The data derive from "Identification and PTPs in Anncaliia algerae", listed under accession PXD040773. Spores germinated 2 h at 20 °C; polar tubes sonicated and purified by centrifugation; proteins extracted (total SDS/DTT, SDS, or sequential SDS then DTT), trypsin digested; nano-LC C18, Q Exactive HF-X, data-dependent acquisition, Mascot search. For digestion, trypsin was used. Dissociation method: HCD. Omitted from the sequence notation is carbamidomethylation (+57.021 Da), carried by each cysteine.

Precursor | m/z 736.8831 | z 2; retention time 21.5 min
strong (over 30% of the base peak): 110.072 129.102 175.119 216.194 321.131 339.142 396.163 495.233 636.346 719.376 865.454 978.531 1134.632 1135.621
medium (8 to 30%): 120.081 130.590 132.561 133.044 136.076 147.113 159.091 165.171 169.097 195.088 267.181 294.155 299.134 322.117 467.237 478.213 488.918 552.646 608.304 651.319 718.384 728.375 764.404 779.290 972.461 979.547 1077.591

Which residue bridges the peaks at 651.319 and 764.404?
The match is leucine or isoleucine (L/I): gap 113.085, residue mass 113.084.

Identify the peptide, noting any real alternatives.
SNHGVITLTNFNR (99%)

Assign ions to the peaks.
imm(H) (110.072), imm(F) (120.081), y1 (175.119), int HG (195.088), int HGV (294.155), b3-H2O (321.131), b3-NH3 (322.117), b3 (339.142), b4 (396.163), a5 (467.237), b5-NH3 (478.213), b5 (495.233), b6 (608.304), y11++ (636.346), y5 (651.319), p-NH3++ (728.375), y6 (764.404), y7 (865.454), y8 (978.531), y9 (1077.591), y10 (1134.632)

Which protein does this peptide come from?
Uncharacterized protein (H312_03047, A0A059EXW1), residues 35 to 47.